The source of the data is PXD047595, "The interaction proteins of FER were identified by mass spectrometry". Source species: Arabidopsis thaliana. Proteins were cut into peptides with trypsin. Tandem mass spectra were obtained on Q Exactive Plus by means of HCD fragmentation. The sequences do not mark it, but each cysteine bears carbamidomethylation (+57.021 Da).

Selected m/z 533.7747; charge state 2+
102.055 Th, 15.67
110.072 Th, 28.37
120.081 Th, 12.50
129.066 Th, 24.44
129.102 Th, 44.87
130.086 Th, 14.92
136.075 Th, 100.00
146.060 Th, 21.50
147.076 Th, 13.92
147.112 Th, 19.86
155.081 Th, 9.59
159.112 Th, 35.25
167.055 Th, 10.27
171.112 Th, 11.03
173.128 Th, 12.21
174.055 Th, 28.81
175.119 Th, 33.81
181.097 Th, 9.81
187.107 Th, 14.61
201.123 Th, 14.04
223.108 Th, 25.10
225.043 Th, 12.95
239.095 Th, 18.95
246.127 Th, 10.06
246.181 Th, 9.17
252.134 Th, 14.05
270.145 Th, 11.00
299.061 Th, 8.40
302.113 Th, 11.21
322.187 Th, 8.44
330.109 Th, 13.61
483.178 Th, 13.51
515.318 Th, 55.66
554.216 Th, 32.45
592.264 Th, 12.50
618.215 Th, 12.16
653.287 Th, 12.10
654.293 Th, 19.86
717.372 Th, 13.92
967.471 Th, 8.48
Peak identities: 129.10 -> y1-H2O, 130.09 -> y1-NH3, 136.08 -> imm. Y, 147.11 -> y1, 159.11 -> a2, 187.11 -> b2, 246.18 -> y2, 252.13 -> internal-PAT-H2O, 270.15 -> internal-PAT, 515.32 -> y5, 717.37 -> y7, 967.47 -> y9
Best candidate: VSYSDPATVK
Est. probability: 0.99
Mods: none
Chemical formula: C47H75N11O17
Calculated mass: 1065.5342 Da
Explained intensity: 43%
Bonds covered: 6 of 9
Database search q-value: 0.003
Protein match: Photosystem II CP47 reaction center protein (psbB, P56777)
Taxon: Arabidopsis thaliana
Observed mass: 1065.535 Da
Peptide ends: one end was not made by the enzyme
Residues the ladder does not order: S4-D5, P6-T8